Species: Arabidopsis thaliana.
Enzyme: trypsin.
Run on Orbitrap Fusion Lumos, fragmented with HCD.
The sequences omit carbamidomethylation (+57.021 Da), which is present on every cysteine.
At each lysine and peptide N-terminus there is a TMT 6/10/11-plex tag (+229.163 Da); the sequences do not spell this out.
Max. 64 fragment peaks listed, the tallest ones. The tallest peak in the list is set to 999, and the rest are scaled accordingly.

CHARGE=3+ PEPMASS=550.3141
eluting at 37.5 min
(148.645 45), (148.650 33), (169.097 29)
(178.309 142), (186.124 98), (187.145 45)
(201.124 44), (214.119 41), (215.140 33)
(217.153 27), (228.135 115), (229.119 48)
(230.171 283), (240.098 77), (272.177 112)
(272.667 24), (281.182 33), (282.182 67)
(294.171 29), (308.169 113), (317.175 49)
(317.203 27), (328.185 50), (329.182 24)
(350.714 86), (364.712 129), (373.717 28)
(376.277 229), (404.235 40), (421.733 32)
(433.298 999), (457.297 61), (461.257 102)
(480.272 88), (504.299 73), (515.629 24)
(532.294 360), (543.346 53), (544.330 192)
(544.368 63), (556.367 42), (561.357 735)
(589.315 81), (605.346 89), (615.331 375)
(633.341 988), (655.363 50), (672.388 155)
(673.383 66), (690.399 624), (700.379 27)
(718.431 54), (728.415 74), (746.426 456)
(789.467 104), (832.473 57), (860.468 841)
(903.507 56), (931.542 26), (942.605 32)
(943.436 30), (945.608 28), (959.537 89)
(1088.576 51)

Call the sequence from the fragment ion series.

For the precursor at m/z 550.3141 in charge state 3+, the neutral mass is 1647.920 Da.

y series read C-terminus first; origin at water plus a proton (19.018):
y1 376.277: +357.259 = K(+229.16)
y2 433.298: +57.021 = G
y3 561.357: +128.059 = Q
y4 690.399: +129.042 = E
y5 789.467: +99.068 = V
y6 903.507: +114.040 = N
MH+ minus the last y ion: 745.42 = an unassigned stretch

b series from the N-terminal end, starting value H+ (1.007):
b1 317.203: +316.196 = S with the terminal +229.16
b2 404.235: +87.032 = S
b3 461.257: +57.022 = G
b4 532.294: +71.037 = A
b5 633.341: +101.047 = T
b6 746.426: +113.085 = L/I
b7 860.468: +114.042 = N
b8 959.537: +99.069 = V
b9 1088.576: +129.039 = E
Difference between MH+ less water and the last b ion: 542.34 = an unassigned stretch

The peptide assignment is SSGATLNVEQGK, for which the calculated mass is 1647.920 Da. These steps cannot tell L from I.

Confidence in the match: 99%
Assigned peaks: 376.277 is y1, 433.298 is y2, 217.153 is y2 2+, 561.357 is y3, 281.182 is y3 2+, 690.399 is y4, 789.467 is y5, 903.507 is y6, 317.203 is b1, 404.235 is b2, 461.257 is b3, 532.294 is b4, 633.341 is b5, 746.426 is b6, 860.468 is b7, 959.537 is b8, 1088.576 is b9, 543.346 is y3-H2O, 544.330 is y3-NH3, 272.667 is y3-NH3 2+, 672.388 is y4-H2O, 615.331 is b5-H2O, 728.415 is b6-H2O, 504.299 is a4, 605.346 is a5, 718.431 is a6, 832.473 is a7, 931.542 is a8, 186.124 is internal NV-CO, 187.145 is internal TL-CO, 201.124 is internal VE-CO, 214.119 is internal NV, 215.140 is internal TL, 228.135 is internal LN, 229.119 is internal VE, 329.182 is internal TLN, 230.171 is tag ion